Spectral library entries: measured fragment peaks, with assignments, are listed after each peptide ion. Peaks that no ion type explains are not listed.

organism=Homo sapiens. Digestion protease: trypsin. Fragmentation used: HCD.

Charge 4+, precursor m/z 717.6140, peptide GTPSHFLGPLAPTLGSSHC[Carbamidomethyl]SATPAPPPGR
110.072 8 imm(H)
131.082 5 a2
141.103 11 internal AP-CO
159.077 5 b2
169.097 13 internal AP
171.113 5 internal LG
181.097 5 internal TP-H2O
199.108 5 internal TP
213.627 4 y4++
262.153 49 y5++
329.193 6 y3
346.198 15 y7++
426.246 22 y4
438.723 5 b9-H2O++
495.264 4 b10-H2O++
523.300 100 y5
530.783 5 b11-H2O++
539.788 6 b11++
594.337 11 y6
627.290 4 b6
691.390 61 y7
739.845 10 y15++
740.378 8 b7
792.438 6 y8
796.388 4 y16++
797.394 10 b8
886.433 6 y18-H2O++
895.438 24 y18++
1007.533 9 b10
1038.502 4 b21++
1060.560 7 b11-H2O
1078.570 33 b11
1080.023 7 b22-H2O++
1089.029 9 b22++
1173.072 4 b24++
Confidence: confident

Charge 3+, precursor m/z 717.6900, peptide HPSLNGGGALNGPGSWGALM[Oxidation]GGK
110.072 51 imm(H)
129.103 27 y1-H2O
147.113 16 y1
155.082 22 internal GP
159.092 31 imm(W)
235.119 39 b2
261.156 27 y3
408.191 16 y4
538.763 35 y11++
567.274 16 y12++
585.336 36 y7-CH4SO
649.334 78 y7
720.344 37 b8
763.386 9 a9
771.416 24 y8-CH4SO
791.379 100 b9
835.414 43 y8
904.463 43 b10
922.445 19 y9
979.468 19 y10
1012.522 18 y11-CH4SO
1018.507 16 b11
1075.529 22 b12
1076.520 31 y11
1133.539 23 y12
Confidence: confident

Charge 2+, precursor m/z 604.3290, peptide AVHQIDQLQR
110.071 79 imm(H)
143.118 11 a2
175.119 24 y1
237.134 9 internal VH
266.124 45 internal HQ
286.151 4 y2-NH3
290.160 56 b3-H2O
303.176 10 y2
308.171 53 b3
357.176 3 internal QID
379.207 3 internal HQI
416.260 9 y3
436.230 21 b4
441.741 11 y7-H2O++
494.235 10 internal HQID
510.270 4 y8-H2O++
510.768 5 y8-H2O++ iso1
519.277 89 y8++
526.308 8 y4-H2O
527.296 11 y4-NH3
544.319 70 y4
549.311 3 b5
595.817 3 parent-NH3++
659.344 56 y5
664.338 3 b6
772.428 100 y6
882.478 21 y7-H2O
900.487 85 y7
1037.542 14 y8
Confidence: confident